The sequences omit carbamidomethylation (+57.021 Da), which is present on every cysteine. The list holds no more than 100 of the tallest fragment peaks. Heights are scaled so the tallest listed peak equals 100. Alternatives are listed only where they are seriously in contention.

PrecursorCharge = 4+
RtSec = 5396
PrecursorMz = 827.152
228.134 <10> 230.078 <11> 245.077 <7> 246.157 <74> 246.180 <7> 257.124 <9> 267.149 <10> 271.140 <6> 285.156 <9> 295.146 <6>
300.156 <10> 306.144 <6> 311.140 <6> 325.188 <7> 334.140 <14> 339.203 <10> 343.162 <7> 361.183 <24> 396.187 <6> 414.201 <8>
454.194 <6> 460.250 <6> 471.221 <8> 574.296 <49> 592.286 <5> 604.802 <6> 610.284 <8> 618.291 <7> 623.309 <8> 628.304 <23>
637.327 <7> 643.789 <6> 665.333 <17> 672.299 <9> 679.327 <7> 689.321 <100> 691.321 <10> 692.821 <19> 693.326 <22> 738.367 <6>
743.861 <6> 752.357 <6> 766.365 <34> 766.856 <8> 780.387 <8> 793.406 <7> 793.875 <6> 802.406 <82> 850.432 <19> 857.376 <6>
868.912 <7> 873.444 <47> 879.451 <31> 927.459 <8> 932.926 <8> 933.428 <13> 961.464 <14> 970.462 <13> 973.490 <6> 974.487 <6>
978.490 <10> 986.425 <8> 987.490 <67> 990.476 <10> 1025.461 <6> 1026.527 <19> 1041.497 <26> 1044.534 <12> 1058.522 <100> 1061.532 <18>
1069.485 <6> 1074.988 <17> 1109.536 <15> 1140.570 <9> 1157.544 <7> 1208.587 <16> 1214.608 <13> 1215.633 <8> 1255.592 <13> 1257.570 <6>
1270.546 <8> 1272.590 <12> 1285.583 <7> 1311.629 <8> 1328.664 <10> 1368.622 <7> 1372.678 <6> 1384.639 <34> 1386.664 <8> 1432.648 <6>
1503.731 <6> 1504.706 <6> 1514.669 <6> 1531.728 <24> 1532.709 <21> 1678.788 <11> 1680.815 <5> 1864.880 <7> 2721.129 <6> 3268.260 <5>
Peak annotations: y2 246.157, y3 361.183, y4 460.250, y5 574.296, y6 689.321, y7 802.406, y8 873.444, y9 987.490, y10 1058.522, y12 1214.608, y13 1328.664, y18^2 961.464, y29^3 1069.485, b7 766.365, b8 879.451, b9 1026.527, b10 1140.570, b11 1255.592, b11^2 628.304, b12 1384.639, b12^2 692.821, b13 1531.728, b14 1678.788, b16^2 932.926, b19^2 1074.988, y6-NH3 672.299, y9-NH3 970.462, y10-NH3 1041.497, y13-NH3 1311.629, b13-NH3 1514.669, int. LN 228.134, int. ND 230.078, int. DE 245.077, int. ANA 257.124, int. FF-CO 267.149, int. NGV 271.140, int. LNG 285.156, int. FF 295.146, int. FGE 334.140, int. LDN 343.162, int. GELN 414.201, b12^2 13C 693.326, b16^2 13C 933.428
Rank 1: VGLETEHIFNDEFFGELNGVANALDNVDAR 0.99
Chemical formula: C145H217N39O50
Calculated monoisotopic mass: 3304.5636 Da
Bond coverage: 22 of 29
Order not shown by the fragments: G2-H7, G15-E16, A29-R30
Probable co-eluting peptide: GELDHLPEVAFYMQGGIDDVFK (3+, m/z 827.40): b3 300.156, y7 793.406, y8 850.432, y9 978.490, b10 1061.532, y10 1109.536, y11 1272.590

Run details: Apparently 1 µg total protein injected on a Q Exactive with a 12 cm column at room temperature; acetic acid may have been used in extraction. Digestion enzyme: trypsin. These are HCD spectra.